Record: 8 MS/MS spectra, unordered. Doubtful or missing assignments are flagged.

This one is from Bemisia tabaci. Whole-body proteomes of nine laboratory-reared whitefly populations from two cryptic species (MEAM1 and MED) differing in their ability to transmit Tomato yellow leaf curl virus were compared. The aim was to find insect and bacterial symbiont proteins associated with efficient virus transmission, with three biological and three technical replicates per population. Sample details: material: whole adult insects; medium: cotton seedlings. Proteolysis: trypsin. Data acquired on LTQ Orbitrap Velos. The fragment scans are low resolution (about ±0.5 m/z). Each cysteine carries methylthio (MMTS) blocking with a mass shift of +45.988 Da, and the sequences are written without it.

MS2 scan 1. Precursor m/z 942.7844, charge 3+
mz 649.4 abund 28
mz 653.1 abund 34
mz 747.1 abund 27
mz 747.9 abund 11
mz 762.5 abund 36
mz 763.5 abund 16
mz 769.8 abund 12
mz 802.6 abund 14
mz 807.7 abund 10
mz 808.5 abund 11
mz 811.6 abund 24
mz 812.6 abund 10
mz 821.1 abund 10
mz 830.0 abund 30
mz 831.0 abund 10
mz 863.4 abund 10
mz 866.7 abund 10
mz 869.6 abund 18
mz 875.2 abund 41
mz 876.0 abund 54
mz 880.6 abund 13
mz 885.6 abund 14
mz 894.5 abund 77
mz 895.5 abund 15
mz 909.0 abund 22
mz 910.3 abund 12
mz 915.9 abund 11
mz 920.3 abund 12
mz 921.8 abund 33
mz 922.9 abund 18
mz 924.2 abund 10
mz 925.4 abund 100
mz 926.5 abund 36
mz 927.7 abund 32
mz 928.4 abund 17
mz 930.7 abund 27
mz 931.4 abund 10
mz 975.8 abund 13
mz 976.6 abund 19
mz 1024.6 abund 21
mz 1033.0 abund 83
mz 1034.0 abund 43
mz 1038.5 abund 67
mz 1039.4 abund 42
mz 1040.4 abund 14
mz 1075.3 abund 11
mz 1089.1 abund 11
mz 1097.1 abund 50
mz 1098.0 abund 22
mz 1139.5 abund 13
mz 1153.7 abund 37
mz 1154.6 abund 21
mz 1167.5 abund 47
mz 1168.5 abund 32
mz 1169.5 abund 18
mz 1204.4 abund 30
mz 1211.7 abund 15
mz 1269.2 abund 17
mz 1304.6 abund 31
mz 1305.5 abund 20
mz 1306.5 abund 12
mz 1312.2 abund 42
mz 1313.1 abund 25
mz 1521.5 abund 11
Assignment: TTSDDLKNSLEEGMHEIYLTEIMR as its M+1 isotope [almost certain]
Formula: C119H193N31O44S2
Peak annotations: y12²⁺ at 747.1; y6 at 762.5; y6 iso1 at 763.5; y13²⁺ at 811.6; b15²⁺ at 830.0; y22³⁺ or b8 at 875.2; y14²⁺ at 876.0; b16²⁺ at 894.5; y23³⁺ at 909.0; y7 at 925.4; y7 iso1 at 926.5; y16²⁺ at 975.8; y17²⁺ at 1033.0; y8 at 1038.5; y8 iso1 at 1039.4; b10 at 1075.3; b19²⁺ at 1089.1; y18²⁺ at 1097.1; b20²⁺ at 1139.5; y19²⁺ at 1153.7; y9 at 1167.5; y9 iso1 at 1168.5; b11 at 1204.4; y10 at 1304.6; y10 iso1 at 1305.5; y22²⁺ at 1312.2; b14 at 1521.5

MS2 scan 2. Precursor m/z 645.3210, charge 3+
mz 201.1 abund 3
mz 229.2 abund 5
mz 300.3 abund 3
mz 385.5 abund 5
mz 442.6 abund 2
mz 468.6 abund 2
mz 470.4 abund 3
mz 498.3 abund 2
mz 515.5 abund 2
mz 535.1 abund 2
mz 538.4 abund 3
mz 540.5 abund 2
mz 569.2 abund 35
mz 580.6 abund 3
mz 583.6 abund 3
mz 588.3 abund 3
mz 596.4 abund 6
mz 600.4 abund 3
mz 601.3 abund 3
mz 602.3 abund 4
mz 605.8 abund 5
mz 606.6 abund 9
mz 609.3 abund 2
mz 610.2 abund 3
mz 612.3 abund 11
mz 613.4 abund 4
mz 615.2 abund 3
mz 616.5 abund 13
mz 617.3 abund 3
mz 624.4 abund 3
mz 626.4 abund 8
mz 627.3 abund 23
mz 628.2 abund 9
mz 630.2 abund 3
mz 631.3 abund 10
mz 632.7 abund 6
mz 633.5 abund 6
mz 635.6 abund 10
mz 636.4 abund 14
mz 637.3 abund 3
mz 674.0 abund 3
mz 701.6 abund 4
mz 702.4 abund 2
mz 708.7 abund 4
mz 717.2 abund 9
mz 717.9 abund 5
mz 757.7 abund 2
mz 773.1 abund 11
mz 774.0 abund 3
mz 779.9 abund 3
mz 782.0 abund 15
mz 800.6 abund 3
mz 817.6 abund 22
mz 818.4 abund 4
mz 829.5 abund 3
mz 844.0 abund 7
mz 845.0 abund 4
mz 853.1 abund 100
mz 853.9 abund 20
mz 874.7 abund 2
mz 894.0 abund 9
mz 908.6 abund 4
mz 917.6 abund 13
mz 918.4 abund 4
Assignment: VEAAESDKSRNDIEIEK as its M+1 isotope [almost certain]
Formula: C79H133N23O33
Peak annotations: b2 at 229.2; b3 at 300.3; y15³⁺ at 569.2; y16³⁺ at 612.3; y10²⁺ at 616.5; y5 at 631.3; y11²⁺ at 674.0; y12²⁺ at 717.2; b14²⁺ or y13-H2O²⁺ at 773.1; y13²⁺ at 782.0; y14²⁺ at 817.6; y15²⁺ at 853.1; b16²⁺ at 894.0; b9 or y16²⁺ at 917.6

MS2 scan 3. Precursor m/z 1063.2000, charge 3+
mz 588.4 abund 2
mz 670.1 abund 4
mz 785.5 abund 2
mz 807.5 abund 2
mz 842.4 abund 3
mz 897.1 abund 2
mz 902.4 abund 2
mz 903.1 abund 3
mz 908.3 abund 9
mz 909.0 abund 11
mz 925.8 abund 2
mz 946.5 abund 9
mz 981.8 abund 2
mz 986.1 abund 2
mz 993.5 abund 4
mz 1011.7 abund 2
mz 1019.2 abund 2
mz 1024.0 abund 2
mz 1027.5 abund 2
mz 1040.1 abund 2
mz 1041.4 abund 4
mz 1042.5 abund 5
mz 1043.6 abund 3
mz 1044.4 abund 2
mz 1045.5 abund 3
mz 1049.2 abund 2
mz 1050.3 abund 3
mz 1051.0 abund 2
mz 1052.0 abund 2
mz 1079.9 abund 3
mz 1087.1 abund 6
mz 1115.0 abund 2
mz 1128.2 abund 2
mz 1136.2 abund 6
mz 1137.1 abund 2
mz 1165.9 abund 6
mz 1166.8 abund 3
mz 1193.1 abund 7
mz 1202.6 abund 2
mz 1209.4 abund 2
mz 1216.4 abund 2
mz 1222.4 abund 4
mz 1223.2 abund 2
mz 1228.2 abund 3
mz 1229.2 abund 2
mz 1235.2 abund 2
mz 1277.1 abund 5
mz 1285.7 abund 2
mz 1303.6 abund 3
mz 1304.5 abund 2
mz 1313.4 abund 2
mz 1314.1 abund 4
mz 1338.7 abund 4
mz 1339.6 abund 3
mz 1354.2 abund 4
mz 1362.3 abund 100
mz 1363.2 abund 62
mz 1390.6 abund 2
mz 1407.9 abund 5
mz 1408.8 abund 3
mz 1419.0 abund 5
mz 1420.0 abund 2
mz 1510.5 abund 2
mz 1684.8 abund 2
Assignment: EGYIPGN[Deamidated]ALVADSSKPFTPLSSFGNSFLNR as its M+1 isotope [about even]; EGYIPGNALVADSSKPFTPLSSFGNSFLNR as its M+2 isotope [less likely]
Deamidation and a 13C precursor both add about 1 Da.
Peak annotations (top candidate): y12²⁺ at 670.1; y15²⁺ at 842.4; y26³⁺ at 909.0; y27³⁺ at 946.5; y18²⁺ at 993.5; y9 at 1041.4; y21²⁺ at 1136.2; y23²⁺ at 1228.2; y24²⁺ at 1285.7; y25²⁺ at 1314.1; y12 at 1338.7; y12 iso1 at 1339.6; y26²⁺ at 1362.3

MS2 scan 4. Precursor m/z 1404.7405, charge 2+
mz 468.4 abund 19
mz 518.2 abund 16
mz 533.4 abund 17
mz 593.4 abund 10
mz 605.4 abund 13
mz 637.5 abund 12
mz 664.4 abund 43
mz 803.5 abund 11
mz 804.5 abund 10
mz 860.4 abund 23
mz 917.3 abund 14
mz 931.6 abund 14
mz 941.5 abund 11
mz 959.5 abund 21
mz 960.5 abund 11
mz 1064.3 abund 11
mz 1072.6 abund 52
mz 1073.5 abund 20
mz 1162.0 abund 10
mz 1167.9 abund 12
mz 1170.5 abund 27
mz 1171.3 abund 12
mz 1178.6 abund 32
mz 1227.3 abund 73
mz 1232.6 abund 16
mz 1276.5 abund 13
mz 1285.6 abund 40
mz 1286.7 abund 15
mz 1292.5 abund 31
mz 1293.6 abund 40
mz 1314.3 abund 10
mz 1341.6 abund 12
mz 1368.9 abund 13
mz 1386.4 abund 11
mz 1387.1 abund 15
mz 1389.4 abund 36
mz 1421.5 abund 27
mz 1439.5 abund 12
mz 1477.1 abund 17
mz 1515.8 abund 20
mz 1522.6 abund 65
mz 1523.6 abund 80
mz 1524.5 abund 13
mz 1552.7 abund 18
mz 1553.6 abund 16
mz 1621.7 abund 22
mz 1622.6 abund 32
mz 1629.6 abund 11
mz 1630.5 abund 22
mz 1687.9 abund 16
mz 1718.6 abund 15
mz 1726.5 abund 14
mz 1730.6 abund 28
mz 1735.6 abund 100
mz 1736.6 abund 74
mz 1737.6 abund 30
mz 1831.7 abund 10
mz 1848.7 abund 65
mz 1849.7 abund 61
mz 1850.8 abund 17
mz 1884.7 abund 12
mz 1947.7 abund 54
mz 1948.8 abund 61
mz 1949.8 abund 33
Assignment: APADLPVPVVINVTENNFNWVEELK as its M+1 isotope [almost certain]
Formula: C129H199N31O39
Peak annotations: b5 at 468.4; y4 at 518.2; b7 at 664.4; y6 at 803.5; b9 at 860.4; y7 at 917.3; b10-H2O at 941.5; b10 at 959.5; b10 iso1 at 960.5; y8 at 1064.3; b11 at 1072.6; b11 iso1 at 1073.5; y20²⁺ at 1170.5; y9 at 1178.6; y21²⁺ at 1227.3; b13 at 1285.6; b13 iso1 at 1286.7; y10 at 1292.5; y11 at 1421.5; b15 at 1515.8; y12 at 1522.6; y13 at 1621.7; b16 at 1629.6; y14-NH3 at 1718.6; y14 at 1735.6; y14 iso1 at 1736.6; y15-NH3 at 1831.7; y15 at 1848.7; y15 iso1 at 1849.7; y16 at 1947.7; y16 iso1 at 1948.8

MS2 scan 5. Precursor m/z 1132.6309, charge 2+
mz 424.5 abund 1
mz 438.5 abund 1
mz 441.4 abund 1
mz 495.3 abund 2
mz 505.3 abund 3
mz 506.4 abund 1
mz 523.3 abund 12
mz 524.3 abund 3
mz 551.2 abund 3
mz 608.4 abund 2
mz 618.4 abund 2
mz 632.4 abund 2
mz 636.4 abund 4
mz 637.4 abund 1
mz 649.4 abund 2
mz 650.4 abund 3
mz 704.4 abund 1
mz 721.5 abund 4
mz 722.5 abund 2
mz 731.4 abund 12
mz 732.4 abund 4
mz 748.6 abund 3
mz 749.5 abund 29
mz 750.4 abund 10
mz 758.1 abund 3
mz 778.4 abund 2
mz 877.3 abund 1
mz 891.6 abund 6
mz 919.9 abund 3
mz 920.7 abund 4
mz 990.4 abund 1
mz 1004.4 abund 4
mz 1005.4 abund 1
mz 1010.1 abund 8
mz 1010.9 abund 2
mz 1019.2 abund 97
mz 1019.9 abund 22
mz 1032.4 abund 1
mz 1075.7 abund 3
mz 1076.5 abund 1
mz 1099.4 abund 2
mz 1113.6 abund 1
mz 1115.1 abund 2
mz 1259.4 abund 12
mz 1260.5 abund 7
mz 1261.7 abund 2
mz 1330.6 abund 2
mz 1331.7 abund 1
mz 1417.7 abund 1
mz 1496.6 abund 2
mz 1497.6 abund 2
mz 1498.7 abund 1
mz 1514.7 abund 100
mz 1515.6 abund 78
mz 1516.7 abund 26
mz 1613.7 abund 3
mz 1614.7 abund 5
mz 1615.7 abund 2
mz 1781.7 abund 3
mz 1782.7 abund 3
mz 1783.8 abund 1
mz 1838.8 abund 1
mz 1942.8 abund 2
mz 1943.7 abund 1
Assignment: ILPTGPAVPSAPTALEVTNISSK as its M+1 isotope [almost certain]
Formula: C101H171N25O33
Peak annotations: a6 at 551.2; b7 at 650.4; a8 at 721.5; b8-H2O at 731.4; b8-H2O iso1 at 732.4; b8 at 749.5; b8 iso1 at 750.4; y8 at 877.3; y18²⁺ at 891.6; y19²⁺ at 919.9; y9 at 990.4; b11 at 1004.4; b11 iso1 at 1005.4; y21-H2O²⁺ at 1010.1; y21²⁺ at 1019.2; y22²⁺ at 1075.7; y12 at 1259.4; y12 iso1 at 1260.5; y13 at 1330.6; y13 iso1 at 1331.7; y15-H2O at 1496.6; y15-H2O iso1 at 1497.6; y15 at 1514.7; y16 at 1613.7; b17 at 1614.7; b17 iso1 at 1615.7; y18 at 1781.7; y18 iso1 at 1782.7

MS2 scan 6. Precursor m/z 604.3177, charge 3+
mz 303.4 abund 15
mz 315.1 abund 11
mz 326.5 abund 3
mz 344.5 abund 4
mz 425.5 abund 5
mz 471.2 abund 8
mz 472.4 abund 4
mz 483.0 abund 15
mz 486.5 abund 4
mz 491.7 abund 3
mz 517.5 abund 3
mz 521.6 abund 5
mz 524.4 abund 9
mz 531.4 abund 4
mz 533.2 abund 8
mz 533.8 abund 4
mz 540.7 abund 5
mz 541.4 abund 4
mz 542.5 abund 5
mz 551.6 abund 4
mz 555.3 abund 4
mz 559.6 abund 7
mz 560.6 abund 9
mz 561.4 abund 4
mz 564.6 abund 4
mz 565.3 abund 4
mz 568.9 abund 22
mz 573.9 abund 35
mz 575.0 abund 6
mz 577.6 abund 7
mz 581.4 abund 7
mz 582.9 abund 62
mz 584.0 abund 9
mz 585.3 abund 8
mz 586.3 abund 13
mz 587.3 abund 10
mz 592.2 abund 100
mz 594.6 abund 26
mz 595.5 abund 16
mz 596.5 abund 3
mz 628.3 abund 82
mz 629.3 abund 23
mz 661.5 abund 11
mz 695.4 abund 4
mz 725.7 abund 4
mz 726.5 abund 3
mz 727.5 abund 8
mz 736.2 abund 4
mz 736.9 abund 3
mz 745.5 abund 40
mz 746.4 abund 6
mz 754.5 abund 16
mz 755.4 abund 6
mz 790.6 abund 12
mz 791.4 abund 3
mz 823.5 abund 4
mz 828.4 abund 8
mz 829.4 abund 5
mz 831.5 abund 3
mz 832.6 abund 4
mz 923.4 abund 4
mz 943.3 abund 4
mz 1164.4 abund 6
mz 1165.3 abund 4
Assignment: ETEELKHDTVPLDVGK as its M+1 isotope [almost certain]
Formula: C78H128N20O29
Peak annotations: y3 at 303.4; b4-H2O at 471.2; b8-H2O²⁺ at 483.0; y5 at 531.4; b9²⁺ at 542.5; b10-H2O²⁺ at 582.9; b10²⁺ at 592.2; y6 at 628.3; y6 iso1 at 629.3; y12²⁺ at 661.5; y7 at 727.5; b13-H2O²⁺ at 745.5; b13²⁺ at 754.5; y14²⁺ at 790.6; y8 at 828.4; y8 iso1 at 829.4

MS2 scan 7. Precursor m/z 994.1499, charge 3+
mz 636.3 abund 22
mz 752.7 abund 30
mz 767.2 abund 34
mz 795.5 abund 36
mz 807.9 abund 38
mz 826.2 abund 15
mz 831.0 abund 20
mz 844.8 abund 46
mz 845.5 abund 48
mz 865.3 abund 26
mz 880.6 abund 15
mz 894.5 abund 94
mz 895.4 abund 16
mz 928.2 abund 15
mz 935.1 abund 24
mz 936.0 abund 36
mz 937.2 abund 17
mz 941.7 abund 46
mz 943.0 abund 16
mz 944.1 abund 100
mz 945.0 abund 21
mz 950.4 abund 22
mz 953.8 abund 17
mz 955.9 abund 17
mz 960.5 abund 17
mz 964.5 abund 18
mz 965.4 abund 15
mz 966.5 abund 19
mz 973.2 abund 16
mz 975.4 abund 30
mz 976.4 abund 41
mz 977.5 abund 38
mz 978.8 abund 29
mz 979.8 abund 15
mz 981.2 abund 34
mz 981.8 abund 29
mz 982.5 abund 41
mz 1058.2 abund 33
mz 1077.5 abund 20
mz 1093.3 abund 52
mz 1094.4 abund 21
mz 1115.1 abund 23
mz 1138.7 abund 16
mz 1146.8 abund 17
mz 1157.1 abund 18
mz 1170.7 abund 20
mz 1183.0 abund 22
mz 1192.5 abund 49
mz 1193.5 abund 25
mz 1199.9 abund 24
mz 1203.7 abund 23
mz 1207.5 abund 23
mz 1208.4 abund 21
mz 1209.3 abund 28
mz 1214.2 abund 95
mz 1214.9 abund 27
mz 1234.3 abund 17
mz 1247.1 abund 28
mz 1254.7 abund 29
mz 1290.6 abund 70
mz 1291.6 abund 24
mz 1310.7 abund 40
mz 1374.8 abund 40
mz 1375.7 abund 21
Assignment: DFIDHLDHVDPIDGVVVVENDYLQGR as its M+1 isotope [more likely than not]; DFIDHLDHVDPIDGVVVVEN[Deamidated]DYLQGR [less likely]
Deamidation and a 13C precursor both add about 1 Da.
Peak annotations (top candidate): y5 at 636.3; b13²⁺ at 767.2; b14²⁺ at 795.5; b15²⁺ at 844.8; y7 at 865.3; b16²⁺ at 894.5; b17²⁺ at 944.1; b8-H2O at 975.4; b19²⁺ at 1058.2; y9 at 1093.3; y9 iso1 at 1094.4; b20²⁺ at 1115.1; y10 at 1192.5; y10 iso1 at 1193.5; b10 at 1207.5; b10 iso1 at 1208.4; b23²⁺ at 1310.7; b24²⁺ at 1374.8

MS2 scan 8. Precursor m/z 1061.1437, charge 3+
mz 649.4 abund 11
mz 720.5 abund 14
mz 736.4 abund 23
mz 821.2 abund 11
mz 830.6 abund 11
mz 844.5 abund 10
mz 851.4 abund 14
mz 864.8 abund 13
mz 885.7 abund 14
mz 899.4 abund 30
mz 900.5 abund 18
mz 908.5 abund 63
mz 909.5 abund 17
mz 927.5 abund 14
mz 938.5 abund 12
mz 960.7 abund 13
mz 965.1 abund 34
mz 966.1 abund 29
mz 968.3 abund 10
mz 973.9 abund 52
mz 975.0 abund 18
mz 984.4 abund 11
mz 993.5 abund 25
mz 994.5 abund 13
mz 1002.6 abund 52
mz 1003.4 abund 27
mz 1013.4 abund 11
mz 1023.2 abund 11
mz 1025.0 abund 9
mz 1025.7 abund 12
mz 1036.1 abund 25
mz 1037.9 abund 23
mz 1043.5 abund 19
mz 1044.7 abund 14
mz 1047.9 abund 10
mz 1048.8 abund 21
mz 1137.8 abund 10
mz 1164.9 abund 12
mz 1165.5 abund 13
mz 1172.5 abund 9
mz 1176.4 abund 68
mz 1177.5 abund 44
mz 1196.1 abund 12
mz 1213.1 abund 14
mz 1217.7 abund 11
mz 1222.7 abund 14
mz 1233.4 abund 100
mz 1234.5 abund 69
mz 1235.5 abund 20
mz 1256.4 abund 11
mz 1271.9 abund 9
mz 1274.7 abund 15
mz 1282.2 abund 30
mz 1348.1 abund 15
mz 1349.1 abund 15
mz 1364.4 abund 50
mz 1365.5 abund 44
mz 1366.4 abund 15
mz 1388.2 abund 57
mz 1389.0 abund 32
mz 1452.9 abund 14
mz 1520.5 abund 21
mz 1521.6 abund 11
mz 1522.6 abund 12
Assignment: EFKPDGDWVHMDMAGVMGPLDDSPYLEK as its M+2 isotope [highly likely]
Formula: C141H207N33O45S3
Peak annotations: b14-H2O²⁺ at 821.2; y7 at 851.4; b16-H2O²⁺ at 899.4; b16²⁺ at 908.5; b17²⁺ at 973.9; b18²⁺ at 1002.6; b21²⁺ at 1164.9; y10 at 1176.4; y10 iso1 at 1177.5; y21²⁺ at 1196.1; y11 at 1233.4; y11 iso1 at 1234.5; y23²⁺ at 1282.2; y12 at 1364.4; y12 iso1 at 1365.5; y25²⁺ at 1388.2; b26²⁺ at 1452.9; y14 at 1520.5; y14 iso1 at 1521.6